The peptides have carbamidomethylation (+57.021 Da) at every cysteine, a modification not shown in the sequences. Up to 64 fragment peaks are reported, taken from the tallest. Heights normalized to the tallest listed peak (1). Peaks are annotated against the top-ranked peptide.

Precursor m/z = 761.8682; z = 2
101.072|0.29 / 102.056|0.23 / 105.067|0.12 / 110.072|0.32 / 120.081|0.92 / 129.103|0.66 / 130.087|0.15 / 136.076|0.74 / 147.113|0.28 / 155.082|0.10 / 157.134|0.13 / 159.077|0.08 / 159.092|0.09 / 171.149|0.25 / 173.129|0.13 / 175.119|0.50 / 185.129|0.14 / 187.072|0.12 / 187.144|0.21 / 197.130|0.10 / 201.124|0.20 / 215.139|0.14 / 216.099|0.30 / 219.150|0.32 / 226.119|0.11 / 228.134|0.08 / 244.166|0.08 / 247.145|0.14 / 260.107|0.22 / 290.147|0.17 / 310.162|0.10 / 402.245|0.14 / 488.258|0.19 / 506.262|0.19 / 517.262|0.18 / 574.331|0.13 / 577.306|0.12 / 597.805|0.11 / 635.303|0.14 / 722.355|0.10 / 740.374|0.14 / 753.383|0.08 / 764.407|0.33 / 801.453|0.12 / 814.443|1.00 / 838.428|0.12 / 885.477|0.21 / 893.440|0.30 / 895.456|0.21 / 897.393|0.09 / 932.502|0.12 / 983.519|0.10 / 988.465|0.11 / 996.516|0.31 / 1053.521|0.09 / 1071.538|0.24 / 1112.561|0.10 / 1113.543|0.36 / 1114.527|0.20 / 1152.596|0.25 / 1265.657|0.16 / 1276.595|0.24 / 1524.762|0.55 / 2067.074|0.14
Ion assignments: 101.072: Q immonium, 102.056: E immonium, 120.081: F immonium, 136.076: Y immonium, 175.119: y1, 219.150: a2, 247.145: b2, 488.258: y5, 764.407: y7, 893.440: y8, 1113.543: y10, 1276.595: y11
Candidate: FVYGYEYLGAQGR (99%)
Chemical formula: C72H99N17O20
Calculated monoisotopic mass: 1521.7252 Da
Organism: Trypanosoma brucei
Precursor neutral mass: 1521.722 Da

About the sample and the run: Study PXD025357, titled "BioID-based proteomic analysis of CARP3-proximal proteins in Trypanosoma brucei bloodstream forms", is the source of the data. The sample was taken from Trypanosoma brucei. Experimental condition: material: cells; time: bloodstream form. The protease here was trypsin. The measurements were made on Q Exactive. Note that fragments of known charge are reported as if singly charged.